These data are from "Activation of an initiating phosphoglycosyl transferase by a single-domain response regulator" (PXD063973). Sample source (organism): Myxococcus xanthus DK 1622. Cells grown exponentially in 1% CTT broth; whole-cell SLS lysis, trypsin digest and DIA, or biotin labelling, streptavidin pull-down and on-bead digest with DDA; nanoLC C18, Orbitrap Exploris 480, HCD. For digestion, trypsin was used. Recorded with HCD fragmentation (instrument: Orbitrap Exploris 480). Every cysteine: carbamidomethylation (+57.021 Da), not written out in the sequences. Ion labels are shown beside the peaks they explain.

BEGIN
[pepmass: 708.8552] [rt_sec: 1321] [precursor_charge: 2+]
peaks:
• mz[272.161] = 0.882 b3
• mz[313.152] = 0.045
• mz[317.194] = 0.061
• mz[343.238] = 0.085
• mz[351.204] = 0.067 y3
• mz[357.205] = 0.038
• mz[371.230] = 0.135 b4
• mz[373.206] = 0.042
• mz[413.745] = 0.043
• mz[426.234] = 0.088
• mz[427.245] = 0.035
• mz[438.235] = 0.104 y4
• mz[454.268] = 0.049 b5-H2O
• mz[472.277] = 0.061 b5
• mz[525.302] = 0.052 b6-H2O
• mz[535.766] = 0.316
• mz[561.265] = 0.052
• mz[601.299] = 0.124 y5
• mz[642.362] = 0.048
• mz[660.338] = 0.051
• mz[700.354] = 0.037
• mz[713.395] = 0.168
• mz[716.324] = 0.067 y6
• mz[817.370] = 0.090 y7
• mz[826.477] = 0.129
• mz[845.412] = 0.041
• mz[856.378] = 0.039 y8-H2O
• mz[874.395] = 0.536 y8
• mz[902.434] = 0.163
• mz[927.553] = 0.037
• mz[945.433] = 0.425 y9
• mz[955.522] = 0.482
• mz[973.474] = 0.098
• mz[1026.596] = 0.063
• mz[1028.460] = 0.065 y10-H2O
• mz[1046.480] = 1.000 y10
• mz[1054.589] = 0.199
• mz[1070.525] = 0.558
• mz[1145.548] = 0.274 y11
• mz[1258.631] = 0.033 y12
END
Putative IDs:
  SALVTAGTDYSGFK, 0.99
Modifications: none
Chemical formula: C63H97N15O22
Monoisotopic mass: 1415.6933 Da
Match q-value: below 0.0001
From protein: enoyl-CoA hydratase (fadJ, Q1D1F2)
Neutral mass: 1415.696 Da
Residues whose order the peaks leave open: S1-A2, G12-K14
Looks chimeric with: ARVESVALEVPAGGQVEDAAR, 3+, precursor 708.71. Ions: y3 = 317.194, y5 = 561.265, b6 = 642.362, b7 = 713.395, b8 = 826.477, y8 = 845.412, y9 = 902.434, b9 = 955.522, y10 = 973.474, b10 = 1054.589, y11 = 1070.525